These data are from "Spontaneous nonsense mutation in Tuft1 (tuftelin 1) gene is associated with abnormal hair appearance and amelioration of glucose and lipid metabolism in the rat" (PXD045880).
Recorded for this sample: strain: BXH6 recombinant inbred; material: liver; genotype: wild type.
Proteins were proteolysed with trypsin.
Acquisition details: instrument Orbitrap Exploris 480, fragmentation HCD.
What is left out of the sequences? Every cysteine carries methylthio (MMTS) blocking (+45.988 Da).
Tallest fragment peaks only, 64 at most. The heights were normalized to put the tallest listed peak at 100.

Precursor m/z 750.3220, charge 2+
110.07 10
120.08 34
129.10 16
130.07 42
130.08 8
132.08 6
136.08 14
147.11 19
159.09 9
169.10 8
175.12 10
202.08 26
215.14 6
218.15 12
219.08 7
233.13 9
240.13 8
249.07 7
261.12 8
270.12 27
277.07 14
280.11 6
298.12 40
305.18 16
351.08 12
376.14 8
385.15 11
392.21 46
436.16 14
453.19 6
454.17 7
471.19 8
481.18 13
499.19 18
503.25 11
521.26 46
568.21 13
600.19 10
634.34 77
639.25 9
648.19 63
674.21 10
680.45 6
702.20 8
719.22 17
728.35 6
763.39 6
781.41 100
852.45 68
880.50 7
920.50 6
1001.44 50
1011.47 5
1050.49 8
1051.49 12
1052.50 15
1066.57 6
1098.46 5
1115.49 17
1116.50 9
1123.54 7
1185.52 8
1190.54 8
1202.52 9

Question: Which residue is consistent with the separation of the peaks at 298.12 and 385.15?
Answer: It works out to 87.03, which fits serine (S) (residue mass 87.03).

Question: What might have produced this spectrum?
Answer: (pyro)-QWSNCAFLESSAK [99%]

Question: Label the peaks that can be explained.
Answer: 120.08 is F immonium, 129.10 is y1-H2O, 130.08 is y1-NH3, 147.11 is y1, 159.09 is W immonium, 202.08 is int(SN), 218.15 is y2, 270.12 is a2, 280.11 is b2-H2O, 298.12 is b2, 305.18 is y3, 351.08 is int(SNC), 385.15 is b3, 392.21 is y4, 471.19 is a4, 481.18 is b4-H2O, 499.19 is b4, 503.25 is y5-H2O, 521.26 is y5, 634.34 is y6, 648.19 is b5, 702.20 is b6-NH3, 719.22 is b6, 763.39 is y7-H2O, 781.41 is y7, 852.45 is y8, 1001.44 is y9, 1098.46 is y10-NH3, 1115.49 is y10, 1202.52 is y11

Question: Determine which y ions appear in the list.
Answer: y1, y2, y3, y4, y5, y6, y7, y8, y9, y10 and y11.